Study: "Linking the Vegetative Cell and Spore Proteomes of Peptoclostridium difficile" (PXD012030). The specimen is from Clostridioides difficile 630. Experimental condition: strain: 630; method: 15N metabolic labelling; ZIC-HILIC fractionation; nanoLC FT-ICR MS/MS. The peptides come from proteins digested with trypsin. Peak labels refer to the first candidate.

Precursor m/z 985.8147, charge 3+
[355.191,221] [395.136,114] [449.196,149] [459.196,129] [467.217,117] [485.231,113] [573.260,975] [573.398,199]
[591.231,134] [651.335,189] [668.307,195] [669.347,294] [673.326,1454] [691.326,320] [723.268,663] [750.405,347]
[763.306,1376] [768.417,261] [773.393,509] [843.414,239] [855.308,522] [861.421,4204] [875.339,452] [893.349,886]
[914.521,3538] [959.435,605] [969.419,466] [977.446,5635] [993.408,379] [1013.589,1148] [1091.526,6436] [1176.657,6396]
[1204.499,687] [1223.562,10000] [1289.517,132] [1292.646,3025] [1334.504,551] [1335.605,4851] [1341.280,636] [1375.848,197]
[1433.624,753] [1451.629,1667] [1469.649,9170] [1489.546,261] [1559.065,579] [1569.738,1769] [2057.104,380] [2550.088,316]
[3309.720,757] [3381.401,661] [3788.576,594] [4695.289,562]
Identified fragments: 573.398 is y(5)+ | 914.521 is y(8)+ +PED | 1013.589 is y(9)+ +V | 1176.657 is y(10)+ +Y | 668.307 is b(5)+ | 1204.499 is b(9)+
Proposed sequence: YNLNYEEYDFLDSIYVPEDTLLVK
Match probability: 60%
Also possible: YNLNYEEYDFLDSIYVPEDTILVK (30%)
Observed mass: 2954.422 Da